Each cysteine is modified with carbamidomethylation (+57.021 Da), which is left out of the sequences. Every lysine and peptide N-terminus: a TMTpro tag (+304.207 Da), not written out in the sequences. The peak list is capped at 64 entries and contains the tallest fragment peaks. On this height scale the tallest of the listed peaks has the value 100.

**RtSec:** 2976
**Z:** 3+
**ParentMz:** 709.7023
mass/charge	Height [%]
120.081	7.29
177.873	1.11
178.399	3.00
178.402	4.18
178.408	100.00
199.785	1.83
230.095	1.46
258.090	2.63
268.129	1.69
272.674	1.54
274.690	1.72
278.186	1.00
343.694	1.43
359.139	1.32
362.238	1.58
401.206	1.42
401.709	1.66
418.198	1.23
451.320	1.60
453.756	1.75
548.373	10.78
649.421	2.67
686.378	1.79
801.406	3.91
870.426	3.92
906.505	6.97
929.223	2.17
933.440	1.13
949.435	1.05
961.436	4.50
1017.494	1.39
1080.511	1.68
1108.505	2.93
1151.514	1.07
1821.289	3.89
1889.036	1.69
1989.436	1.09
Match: GD[-18.0106]LNDCFIPCTPK, fairly high
PTMs: dehydration on D2; Molecular formula: C81[13C]14H149N19[15N]4O27S2; Monoisotopic mass: 2126.0786 Da; Precursor error: +3.0 ppm; Bond coverage: 9 of 12; From protein: C-1-tetrahydrofolate synthase, cytoplasmic (MTHFD1, P11586); Observed mass: 2126.085 Da; Order taken from the database: D2-N4, P9-C10
Marked peaks: 548.373: y2 | 120.081: immonium F | 906.505: y5 | 961.436: b6 | 801.406: b5 | 1108.505: b7 | 649.421: y3 | 686.378: b4 | 453.756: y5²⁺ | 274.690: y2²⁺ | 1080.511: a7 | 451.320: y1 | 362.238: b1 | 359.139: internal PCT | 933.440: a6

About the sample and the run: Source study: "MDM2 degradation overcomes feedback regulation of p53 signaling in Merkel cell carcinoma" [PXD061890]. This one is from Homo sapiens. Enzyme: trypsin. Acquisition details: instrument Orbitrap Fusion Lumos, fragmentation HCD.